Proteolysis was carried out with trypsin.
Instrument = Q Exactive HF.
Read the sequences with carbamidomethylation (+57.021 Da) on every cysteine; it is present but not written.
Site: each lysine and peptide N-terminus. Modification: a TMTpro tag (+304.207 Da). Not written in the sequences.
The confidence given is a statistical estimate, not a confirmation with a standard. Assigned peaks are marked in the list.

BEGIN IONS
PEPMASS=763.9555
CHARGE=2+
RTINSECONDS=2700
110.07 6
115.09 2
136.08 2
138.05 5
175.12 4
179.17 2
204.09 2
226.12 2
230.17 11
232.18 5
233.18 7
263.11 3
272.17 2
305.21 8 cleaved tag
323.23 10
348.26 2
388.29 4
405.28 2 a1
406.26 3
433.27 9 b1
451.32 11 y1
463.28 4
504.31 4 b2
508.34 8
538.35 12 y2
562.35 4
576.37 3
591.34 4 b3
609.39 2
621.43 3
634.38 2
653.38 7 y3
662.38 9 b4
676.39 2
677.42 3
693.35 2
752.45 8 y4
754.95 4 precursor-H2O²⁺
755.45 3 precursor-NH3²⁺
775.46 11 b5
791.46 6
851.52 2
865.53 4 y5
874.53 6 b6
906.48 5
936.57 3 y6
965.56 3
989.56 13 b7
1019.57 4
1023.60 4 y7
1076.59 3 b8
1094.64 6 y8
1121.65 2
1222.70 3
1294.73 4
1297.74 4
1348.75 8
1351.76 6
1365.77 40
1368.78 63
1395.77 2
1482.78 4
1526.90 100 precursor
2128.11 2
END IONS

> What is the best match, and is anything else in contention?
QASAIVDSK, almost certain, 99%

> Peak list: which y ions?
y1, y2, y3, y4, y5, y6, y7 and y8.

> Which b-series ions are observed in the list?
b1, b2, b3, b4, b5, b6, b7 and b8.

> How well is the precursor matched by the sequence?
Expected m/z 763.9553; deviation +0.2 ppm.

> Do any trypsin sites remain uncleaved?
None were missed.